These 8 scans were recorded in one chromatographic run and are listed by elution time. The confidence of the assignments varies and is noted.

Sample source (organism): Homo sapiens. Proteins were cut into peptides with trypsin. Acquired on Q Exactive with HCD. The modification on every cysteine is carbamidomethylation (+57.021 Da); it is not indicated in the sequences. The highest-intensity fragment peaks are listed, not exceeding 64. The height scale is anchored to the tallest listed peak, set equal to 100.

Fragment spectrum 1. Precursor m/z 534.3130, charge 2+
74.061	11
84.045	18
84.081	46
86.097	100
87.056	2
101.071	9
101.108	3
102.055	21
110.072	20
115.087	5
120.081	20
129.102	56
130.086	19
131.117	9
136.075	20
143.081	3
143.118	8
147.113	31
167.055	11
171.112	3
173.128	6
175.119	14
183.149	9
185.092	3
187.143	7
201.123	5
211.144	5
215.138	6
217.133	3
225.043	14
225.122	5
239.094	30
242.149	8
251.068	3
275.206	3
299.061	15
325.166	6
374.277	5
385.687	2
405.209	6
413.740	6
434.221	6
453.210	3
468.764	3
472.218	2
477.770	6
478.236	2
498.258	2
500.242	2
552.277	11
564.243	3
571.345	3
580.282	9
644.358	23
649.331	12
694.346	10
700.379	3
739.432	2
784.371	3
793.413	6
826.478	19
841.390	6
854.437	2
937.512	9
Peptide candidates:
  IQSHLDVKK (prob. 99%)
Assignments:
74.061	11	none
84.045	18	immonium Q-NH3
84.081	46	immonium K-NH3
86.097	100	immonium L/I
87.056	2	none
101.071	9	immonium Q
101.108	3	immonium K
102.055	21	none
110.072	20	immonium H
115.087	5	none
120.081	20	none
129.102	56	y1-H2O
130.086	19	y1-NH3
131.117	9	none
136.075	20	none
143.081	3	none
143.118	8	none
147.113	31	y1
167.055	11	none
171.112	3	none
173.128	6	none
175.119	14	none
183.149	9	none
185.092	3	none
187.143	7	none
201.123	5	none
211.144	5	none
215.138	6	none
217.133	3	none
225.043	14	none
225.122	5	b2-NH3
239.094	30	none
242.149	8	b2
251.068	3	none
275.206	3	y2
299.061	15	none
325.166	6	none
374.277	5	y3
385.687	2	none
405.209	6	none
413.740	6	y7(2+)
434.221	6	none
453.210	3	int SHLD
468.764	3	y8-H2O(2+)
472.218	2	none
477.770	6	y8(2+)
478.236	2	none
498.258	2	none
500.242	2	none
552.277	11	none
564.243	3	none
571.345	3	none
580.282	9	none
644.358	23	none
649.331	12	none
694.346	10	b6
700.379	3	none
739.432	2	y6
784.371	3	none
793.413	6	b7
826.478	19	y7
841.390	6	none
854.437	2	none
937.512	9	y8-NH3

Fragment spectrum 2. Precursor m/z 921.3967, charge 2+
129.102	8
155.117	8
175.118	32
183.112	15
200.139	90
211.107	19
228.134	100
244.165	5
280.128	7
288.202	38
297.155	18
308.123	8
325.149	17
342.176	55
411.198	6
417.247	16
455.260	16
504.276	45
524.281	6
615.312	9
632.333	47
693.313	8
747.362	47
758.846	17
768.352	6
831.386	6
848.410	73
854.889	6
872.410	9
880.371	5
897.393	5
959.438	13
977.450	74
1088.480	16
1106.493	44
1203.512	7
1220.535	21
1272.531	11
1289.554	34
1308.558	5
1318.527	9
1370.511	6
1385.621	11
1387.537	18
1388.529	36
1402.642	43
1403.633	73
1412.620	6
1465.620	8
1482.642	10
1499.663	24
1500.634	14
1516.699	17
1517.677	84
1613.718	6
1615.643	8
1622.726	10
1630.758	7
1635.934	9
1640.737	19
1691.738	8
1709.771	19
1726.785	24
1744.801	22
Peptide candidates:
  NLNLS[+79.9663]NEETDQSEIR (prob. 99%)
Assignments:
129.102	8	none
155.117	8	none
175.118	32	y1
183.112	15	none
200.139	90	a2
211.107	19	b2-NH3
228.134	100	b2
244.165	5	none
280.128	7	none
288.202	38	y2
297.155	18	none
308.123	8	none
325.149	17	b3-NH3
342.176	55	b3
411.198	6	none
417.247	16	y3
455.260	16	b4
504.276	45	y4
524.281	6	b5-H3PO4
615.312	9	y5-NH3
632.333	47	y5
693.313	8	none
747.362	47	y6
758.846	17	y13-H3PO4(2+)
768.352	6	none
831.386	6	y7-NH3
848.410	73	y7
854.889	6	none
872.410	9	p-H3PO4(2+)
880.371	5	none
897.393	5	none
959.438	13	y8-H2O
977.450	74	y8
1088.480	16	y9-H2O
1106.493	44	y9
1203.512	7	y10-NH3
1220.535	21	y10
1272.531	11	none
1289.554	34	y11-H3PO4
1308.558	5	none
1318.527	9	none
1370.511	6	y11-NH3
1385.621	11	none
1387.537	18	y11
1388.529	36	none
1402.642	43	y12-H3PO4
1403.633	73	none
1412.620	6	none
1465.620	8	none
1482.642	10	none
1499.663	24	none
1500.634	14	none
1516.699	17	none
1517.677	84	none
1613.718	6	none
1615.643	8	none
1622.726	10	none
1630.758	7	none
1635.934	9	none
1640.737	19	none
1691.738	8	none
1709.771	19	none
1726.785	24	none
1744.801	22	none

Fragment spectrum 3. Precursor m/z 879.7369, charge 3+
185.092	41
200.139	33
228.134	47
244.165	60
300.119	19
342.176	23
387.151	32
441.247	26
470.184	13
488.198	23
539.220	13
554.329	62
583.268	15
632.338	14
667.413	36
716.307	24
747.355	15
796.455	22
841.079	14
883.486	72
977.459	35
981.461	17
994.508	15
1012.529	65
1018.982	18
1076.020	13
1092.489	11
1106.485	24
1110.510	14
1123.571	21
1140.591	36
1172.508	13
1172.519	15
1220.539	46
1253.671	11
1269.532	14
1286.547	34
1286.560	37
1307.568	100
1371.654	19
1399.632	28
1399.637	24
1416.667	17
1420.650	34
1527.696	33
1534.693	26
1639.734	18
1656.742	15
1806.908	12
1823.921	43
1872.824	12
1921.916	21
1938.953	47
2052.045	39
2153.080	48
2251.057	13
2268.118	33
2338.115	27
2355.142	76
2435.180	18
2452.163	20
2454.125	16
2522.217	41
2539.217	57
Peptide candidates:
  SPSDTLDGRNENLQESEILS[+79.9663]QPK (prob. 95%)
Assignments:
185.092	41	b2
200.139	33	int NL-CO
228.134	47	int NL
244.165	60	y2
300.119	19	int PSD
342.176	23	none
387.151	32	b4
441.247	26	y4-H3PO4
470.184	13	b5-H2O
488.198	23	b5
539.220	13	y4
554.329	62	y5-H3PO4
583.268	15	b6-H2O
632.338	14	none
667.413	36	y6-H3PO4
716.307	24	b7
747.355	15	none
796.455	22	y7-H3PO4
841.079	14	none
883.486	72	y8-H3PO4
977.459	35	none
981.461	17	y8
994.508	15	none
1012.529	65	y9-H3PO4
1018.982	18	y17(2+)
1076.020	13	none
1092.489	11	y9-H2O
1106.485	24	none
1110.510	14	y9
1123.571	21	none
1140.591	36	y10-H3PO4
1172.508	13	none
1172.519	15	b11
1220.539	46	y10-H2O
1253.671	11	y11-H3PO4
1269.532	14	b12-NH3
1286.547	34	none
1286.560	37	b12
1307.568	100	none
1371.654	19	a13
1399.632	28	none
1399.637	24	b13
1416.667	17	none
1420.650	34	none
1527.696	33	b14
1534.693	26	none
1639.734	18	b15-NH3
1656.742	15	b15
1806.908	12	none
1823.921	43	y16-H3PO4
1872.824	12	b17
1921.916	21	y16
1938.953	47	y17-H3PO4
2052.045	39	y18-H3PO4
2153.080	48	y19-H3PO4
2251.057	13	y19
2268.118	33	y20-H3PO4
2338.115	27	none
2355.142	76	y21-H3PO4
2435.180	18	none
2452.163	20	y22-H3PO4
2454.125	16	none
2522.217	41	none
2539.217	57	none

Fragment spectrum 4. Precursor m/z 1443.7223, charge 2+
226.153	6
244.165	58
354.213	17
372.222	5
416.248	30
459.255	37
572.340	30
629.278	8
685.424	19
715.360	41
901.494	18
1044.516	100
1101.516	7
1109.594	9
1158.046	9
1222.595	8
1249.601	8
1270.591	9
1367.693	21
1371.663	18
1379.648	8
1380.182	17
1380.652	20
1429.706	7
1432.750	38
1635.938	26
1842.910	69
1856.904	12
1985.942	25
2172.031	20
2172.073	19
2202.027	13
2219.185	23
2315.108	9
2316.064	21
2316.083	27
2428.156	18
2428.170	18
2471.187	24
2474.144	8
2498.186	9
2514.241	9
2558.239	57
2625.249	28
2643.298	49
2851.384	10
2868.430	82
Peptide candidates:
  SLKSPSDTLDGRNENLQ[+0.9840]ESEILSQPK (prob. 45%)
  SLKSPSDTLDGRN[+0.9840]ENLQESEILSQPK (prob. 30%)
  SLKSPSDTLDGRNEN[+0.9840]LQESEILSQPK (prob. 10%)
Localization is not certain.
Assignments, taking the likeliest candidate:
226.153	6	y2-H2O
244.165	58	y2
354.213	17	y3-H2O
372.222	5	y3
416.248	30	b4
459.255	37	y4
572.340	30	y5
629.278	8	int PSDTLD
685.424	19	y6
715.360	41	b7
901.494	18	y8
1044.516	100	b10
1101.516	7	b20(2+)
1109.594	9	none
1158.046	9	b21(2+)
1222.595	8	none
1249.601	8	b23-NH3(2+)
1270.591	9	y23-H2O(2+)
1367.693	21	none
1371.663	18	b13
1379.648	8	none
1380.182	17	none
1380.652	20	none
1429.706	7	none
1432.750	38	none
1635.938	26	none
1842.910	69	y16
1856.904	12	b17
1985.942	25	b18
2172.031	20	none
2172.073	19	y19
2202.027	13	b20
2219.185	23	none
2315.108	9	b21
2316.064	21	none
2316.083	27	none
2428.156	18	none
2428.170	18	b22
2471.187	24	y22
2474.144	8	none
2498.186	9	b23-NH3
2514.241	9	none
2558.239	57	y23
2625.249	28	b24-H2O
2643.298	49	b24
2851.384	10	none
2868.430	82	none

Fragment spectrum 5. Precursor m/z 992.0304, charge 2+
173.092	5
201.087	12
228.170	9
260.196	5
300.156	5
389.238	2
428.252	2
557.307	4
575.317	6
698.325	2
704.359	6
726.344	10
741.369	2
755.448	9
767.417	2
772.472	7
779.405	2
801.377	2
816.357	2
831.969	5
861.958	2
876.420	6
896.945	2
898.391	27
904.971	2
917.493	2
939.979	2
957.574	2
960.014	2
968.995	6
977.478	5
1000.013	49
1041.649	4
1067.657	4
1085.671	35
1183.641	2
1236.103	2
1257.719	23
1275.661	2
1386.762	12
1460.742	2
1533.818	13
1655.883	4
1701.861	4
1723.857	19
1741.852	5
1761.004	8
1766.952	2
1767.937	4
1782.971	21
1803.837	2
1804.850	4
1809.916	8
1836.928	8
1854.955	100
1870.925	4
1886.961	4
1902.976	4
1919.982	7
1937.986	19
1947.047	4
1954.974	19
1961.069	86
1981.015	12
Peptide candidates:
  AEVKFEGDTLVNRIELK plus a sodium ion in place of a proton (+21.982 Da), site not determined (prob. 90%)
Assignments:
173.092	5	a2
201.087	12	b2
228.170	9	none
260.196	5	y2
300.156	5	b3
389.238	2	y3
428.252	2	b4
557.307	4	b5-H2O
575.317	6	b5
698.325	2	none
704.359	6	none
726.344	10	b6
741.369	2	b13(2+)
755.448	9	y6-NH3
767.417	2	none
772.472	7	y6
779.405	2	none
801.377	2	none
816.357	2	none
831.969	5	none
861.958	2	none
876.420	6	none
896.945	2	none
898.391	27	b8
904.971	2	none
917.493	2	none
939.979	2	none
957.574	2	none
960.014	2	none
968.995	6	none
977.478	5	none
1000.013	49	none
1041.649	4	none
1067.657	4	y9-H2O
1085.671	35	y9
1183.641	2	none
1236.103	2	none
1257.719	23	y11
1275.661	2	none
1386.762	12	none
1460.742	2	none
1533.818	13	none
1655.883	4	none
1701.861	4	none
1723.857	19	b15
1741.852	5	none
1761.004	8	none
1766.952	2	none
1767.937	4	none
1782.971	21	y15
1803.837	2	none
1804.850	4	none
1809.916	8	none
1836.928	8	b16
1854.955	100	none
1870.925	4	none
1886.961	4	none
1902.976	4	none
1919.982	7	none
1937.986	19	none
1947.047	4	none
1954.974	19	none
1961.069	86	none
1981.015	12	none

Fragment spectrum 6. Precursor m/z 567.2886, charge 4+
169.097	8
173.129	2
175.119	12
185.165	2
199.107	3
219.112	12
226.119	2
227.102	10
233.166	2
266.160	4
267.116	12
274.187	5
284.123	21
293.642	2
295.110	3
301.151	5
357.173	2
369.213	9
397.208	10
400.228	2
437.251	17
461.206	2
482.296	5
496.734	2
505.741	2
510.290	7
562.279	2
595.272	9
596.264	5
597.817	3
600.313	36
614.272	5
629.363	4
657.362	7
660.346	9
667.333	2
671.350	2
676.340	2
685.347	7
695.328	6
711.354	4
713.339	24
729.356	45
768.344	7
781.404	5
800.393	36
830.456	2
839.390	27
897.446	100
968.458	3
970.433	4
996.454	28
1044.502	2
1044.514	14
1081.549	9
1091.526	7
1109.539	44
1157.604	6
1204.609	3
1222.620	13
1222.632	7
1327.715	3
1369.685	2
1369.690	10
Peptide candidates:
  KHSCTVPEGLLFPAEYYVR (prob. 99%)
Assignments:
169.097	8	int PA
173.129	2	none
175.119	12	y1
185.165	2	none
199.107	3	int PE-CO
219.112	12	none
226.119	2	none
227.102	10	int PE
233.166	2	none
266.160	4	b2
267.116	12	none
274.187	5	y2
284.123	21	int PEG
293.642	2	none
295.110	3	none
301.151	5	none
357.173	2	b6(2+)
369.213	9	none
397.208	10	int PEGL
400.228	2	none
437.251	17	y3
461.206	2	int PAEY
482.296	5	none
496.734	2	none
505.741	2	none
510.290	7	int PEGLL
562.279	2	none
595.272	9	none
596.264	5	b5-H2O
597.817	3	none
600.313	36	y4
614.272	5	b5
629.363	4	none
657.362	7	int PEGLLF
660.346	9	none
667.333	2	none
671.350	2	none
676.340	2	b12-H2O(2+)
685.347	7	b12(2+)
695.328	6	b6-H2O
711.354	4	none
713.339	24	b6
729.356	45	y5
768.344	7	none
781.404	5	none
800.393	36	y6
830.456	2	none
839.390	27	none
897.446	100	y7
968.458	3	a9
970.433	4	none
996.454	28	b9
1044.502	2	none
1044.514	14	y8
1081.549	9	a10
1091.526	7	b10-H2O
1109.539	44	b10
1157.604	6	y9
1204.609	3	b11-H2O
1222.620	13	b11
1222.632	7	none
1327.715	3	y11
1369.685	2	none
1369.690	10	b12

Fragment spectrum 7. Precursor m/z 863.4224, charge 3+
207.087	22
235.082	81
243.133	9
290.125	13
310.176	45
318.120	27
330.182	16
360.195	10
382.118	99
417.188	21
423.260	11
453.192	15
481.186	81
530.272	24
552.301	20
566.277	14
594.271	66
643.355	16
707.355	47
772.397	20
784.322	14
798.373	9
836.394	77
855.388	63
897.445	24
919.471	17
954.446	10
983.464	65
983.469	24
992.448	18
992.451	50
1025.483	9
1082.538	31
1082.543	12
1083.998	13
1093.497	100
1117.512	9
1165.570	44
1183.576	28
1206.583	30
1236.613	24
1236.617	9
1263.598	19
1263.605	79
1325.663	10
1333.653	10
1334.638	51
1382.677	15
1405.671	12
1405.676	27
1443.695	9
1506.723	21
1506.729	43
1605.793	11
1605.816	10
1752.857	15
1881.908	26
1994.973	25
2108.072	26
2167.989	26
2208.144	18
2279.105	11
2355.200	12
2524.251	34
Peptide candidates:
  D[-18.0106]HM[+15.9949]VLLEFVTAAGITHGMDELYK (prob. 85%)
Assignments:
207.087	22	a2
235.082	81	b2
243.133	9	int LE
290.125	13	none
310.176	45	y2
318.120	27	b3-CH4SO
330.182	16	none
360.195	10	int M[+15.9949]VL
382.118	99	b3
417.188	21	b4-CH4SO
423.260	11	y3
453.192	15	a4
481.186	81	b4
530.272	24	b5-CH4SO
552.301	20	y4
566.277	14	a5
594.271	66	b5
643.355	16	b6-CH4SO
707.355	47	b6
772.397	20	b7-CH4SO
784.322	14	none
798.373	9	y6
836.394	77	b7
855.388	63	y7
897.445	24	none
919.471	17	b8-CH4SO
954.446	10	none
983.464	65	b8
983.469	24	none
992.448	18	none
992.451	50	y8
1025.483	9	none
1082.538	31	b9
1082.543	12	none
1083.998	13	none
1093.497	100	y9
1117.512	9	none
1165.570	44	b10-H2O
1183.576	28	b10
1206.583	30	y10
1236.613	24	b11-H2O
1236.617	9	none
1263.598	19	none
1263.605	79	y11
1325.663	10	b12
1333.653	10	none
1334.638	51	y12
1382.677	15	b13
1405.671	12	none
1405.676	27	y13
1443.695	9	none
1506.723	21	y14
1506.729	43	none
1605.793	11	y15
1605.816	10	none
1752.857	15	y16
1881.908	26	y17
1994.973	25	y18
2108.072	26	y19
2167.989	26	none
2208.144	18	none
2279.105	11	none
2355.200	12	none
2524.251	34	none

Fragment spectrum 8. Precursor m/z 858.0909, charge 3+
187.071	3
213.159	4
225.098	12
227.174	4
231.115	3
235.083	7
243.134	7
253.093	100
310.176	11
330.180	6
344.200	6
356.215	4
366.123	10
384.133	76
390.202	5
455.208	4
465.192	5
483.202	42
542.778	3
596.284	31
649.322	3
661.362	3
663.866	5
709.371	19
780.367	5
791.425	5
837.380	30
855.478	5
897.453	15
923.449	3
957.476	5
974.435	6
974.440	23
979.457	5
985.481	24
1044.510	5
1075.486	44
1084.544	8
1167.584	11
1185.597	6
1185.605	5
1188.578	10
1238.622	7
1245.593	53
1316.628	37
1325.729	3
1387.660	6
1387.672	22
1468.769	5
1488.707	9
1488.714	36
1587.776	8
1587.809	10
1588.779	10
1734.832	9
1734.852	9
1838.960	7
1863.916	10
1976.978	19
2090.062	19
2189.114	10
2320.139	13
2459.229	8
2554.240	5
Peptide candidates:
  DHMVLLEFVTAAGITHGMD[-18.0106]ELYK (prob. 85%)
Assignments:
187.071	3	none
213.159	4	int VL
225.098	12	a2
227.174	4	int LL
231.115	3	int MV
235.083	7	b2-H2O
243.134	7	int LE
253.093	100	b2
310.176	11	y2
330.180	6	none
344.200	6	int MVL
356.215	4	int LLE
366.123	10	b3-H2O
384.133	76	b3
390.202	5	int LEF
455.208	4	a4
465.192	5	b4-H2O
483.202	42	b4
542.778	3	b9(2+)
596.284	31	b5
649.322	3	y5
661.362	3	none
663.866	5	none
709.371	19	b6
780.367	5	none
791.425	5	none
837.380	30	y7
855.478	5	none
897.453	15	none
923.449	3	y17-H2O(2+)
957.476	5	none
974.435	6	none
974.440	23	y8
979.457	5	none
985.481	24	b8
1044.510	5	none
1075.486	44	y9
1084.544	8	b9
1167.584	11	b10-H2O
1185.597	6	b10
1185.605	5	none
1188.578	10	y10
1238.622	7	b11-H2O
1245.593	53	y11
1316.628	37	y12
1325.729	3	none
1387.660	6	none
1387.672	22	y13
1468.769	5	none
1488.707	9	none
1488.714	36	y14
1587.776	8	y15
1587.809	10	none
1588.779	10	y15+i
1734.832	9	none
1734.852	9	y16
1838.960	7	none
1863.916	10	none
1976.978	19	y18
2090.062	19	y19
2189.114	10	y20
2320.139	13	none
2459.229	8	none
2554.240	5	none